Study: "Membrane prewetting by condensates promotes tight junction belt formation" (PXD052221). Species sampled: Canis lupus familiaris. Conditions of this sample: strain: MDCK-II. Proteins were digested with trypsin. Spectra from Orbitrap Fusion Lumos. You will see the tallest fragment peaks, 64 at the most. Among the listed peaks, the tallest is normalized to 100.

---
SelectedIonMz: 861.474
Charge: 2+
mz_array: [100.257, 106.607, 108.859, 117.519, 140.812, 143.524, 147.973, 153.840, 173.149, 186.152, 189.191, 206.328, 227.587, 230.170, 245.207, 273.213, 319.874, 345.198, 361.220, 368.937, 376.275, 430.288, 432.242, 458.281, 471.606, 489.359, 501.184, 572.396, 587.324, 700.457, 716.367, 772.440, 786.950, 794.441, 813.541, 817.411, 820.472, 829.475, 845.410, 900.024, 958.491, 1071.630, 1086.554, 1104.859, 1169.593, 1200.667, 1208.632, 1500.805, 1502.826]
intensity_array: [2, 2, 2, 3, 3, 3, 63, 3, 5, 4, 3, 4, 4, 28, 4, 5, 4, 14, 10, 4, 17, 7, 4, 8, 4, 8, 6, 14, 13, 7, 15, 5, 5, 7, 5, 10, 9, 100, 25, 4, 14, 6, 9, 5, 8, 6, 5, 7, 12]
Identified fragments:
230.170	cleaved tag
345.198	b1
376.275	y1
430.288	a2
458.281	b2
489.359	y2
572.396	y3-CH4SO
587.324	b3
700.457	y4-CH4SO
716.367	b4
813.541	y5-CH4SO
817.411	a5
829.475	precursor-CH4SO^2
845.410	b5
958.491	b6
1071.630	y7-CH4SO
1086.554	b7
1169.593	b8-CH4SO
1200.667	y8-CH4SO
Best match: [TMT6plex]-DLEEEIQM[Oxidation]LK[TMT6plex]
Assignment confidence: very strong
Monoisotopic mass: 1720.9323 Da | Explained intensity: 61% | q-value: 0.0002 | From protein: ELKS/RAB6-interacting/CAST family member 1 (ERC1, A0A8C0TU27) | Protein positions: 400-409 | Organism: Canis lupus | Neutral mass: 1720.933 Da